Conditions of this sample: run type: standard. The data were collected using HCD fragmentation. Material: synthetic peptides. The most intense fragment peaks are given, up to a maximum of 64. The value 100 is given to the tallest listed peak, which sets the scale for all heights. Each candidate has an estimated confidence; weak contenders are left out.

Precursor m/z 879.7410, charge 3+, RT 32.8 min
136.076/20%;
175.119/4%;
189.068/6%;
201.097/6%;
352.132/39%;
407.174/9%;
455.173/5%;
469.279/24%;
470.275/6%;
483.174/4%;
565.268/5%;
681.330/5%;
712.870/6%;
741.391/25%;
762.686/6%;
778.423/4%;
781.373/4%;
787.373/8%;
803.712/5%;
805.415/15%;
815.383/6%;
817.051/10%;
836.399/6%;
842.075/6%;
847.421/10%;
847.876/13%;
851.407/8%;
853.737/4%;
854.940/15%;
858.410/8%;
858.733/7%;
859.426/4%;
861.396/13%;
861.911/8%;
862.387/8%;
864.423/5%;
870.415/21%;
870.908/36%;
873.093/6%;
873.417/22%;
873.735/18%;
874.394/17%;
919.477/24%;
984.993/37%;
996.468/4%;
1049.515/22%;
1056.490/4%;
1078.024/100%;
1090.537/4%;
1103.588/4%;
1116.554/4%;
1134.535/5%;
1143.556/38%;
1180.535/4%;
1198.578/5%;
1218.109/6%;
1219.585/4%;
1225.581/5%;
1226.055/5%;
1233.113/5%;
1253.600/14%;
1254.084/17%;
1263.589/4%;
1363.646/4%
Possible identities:
- MGYMGEMEVQGPTRESGQSLPPQK (very high, 99%)
Formula: C110H177N31O38S3 | Bonds covered: 12 of 23 | Residues the ladder does not order: P12-L20, P21-K24
Fragment ions:
imm Y	136.076
b2	189.068
b3	352.132
y4	469.279
b4	483.174
y13++	712.870
y14++	741.391
y15++	805.415
y22+++	817.051
y16++	854.940
prec-H2O+++	873.735
y17++	919.477
y18++	984.993
y19++	1049.515
y20++	1078.024
y21-H2O++	1134.535
y21++	1143.556
y23++	1253.600